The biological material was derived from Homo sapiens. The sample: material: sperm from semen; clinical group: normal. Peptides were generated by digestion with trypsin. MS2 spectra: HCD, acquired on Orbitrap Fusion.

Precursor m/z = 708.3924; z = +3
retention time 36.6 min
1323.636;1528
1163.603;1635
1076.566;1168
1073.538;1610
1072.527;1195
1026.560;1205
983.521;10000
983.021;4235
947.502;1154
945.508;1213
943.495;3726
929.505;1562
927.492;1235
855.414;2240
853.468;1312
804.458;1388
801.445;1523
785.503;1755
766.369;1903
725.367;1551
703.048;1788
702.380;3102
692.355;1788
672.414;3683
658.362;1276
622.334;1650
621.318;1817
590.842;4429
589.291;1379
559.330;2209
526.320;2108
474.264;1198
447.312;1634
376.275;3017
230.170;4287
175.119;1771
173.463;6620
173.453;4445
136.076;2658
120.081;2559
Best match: (tmt)-AEVEVADELLENLAK(tmt) with a sodium ion in place of a proton (+21.982 Da); the site is not settled
How sure: 35%
Ions assigned:
- 230.170: whole tag
- 376.275: y(1)
- 447.312: y(2)
- 526.320: y(7)^2
- 590.842: y(8)^2
- 658.362: b(4)
- 702.380: parent-H2O^3
- 943.495: b(7)
- 1072.527: b(8)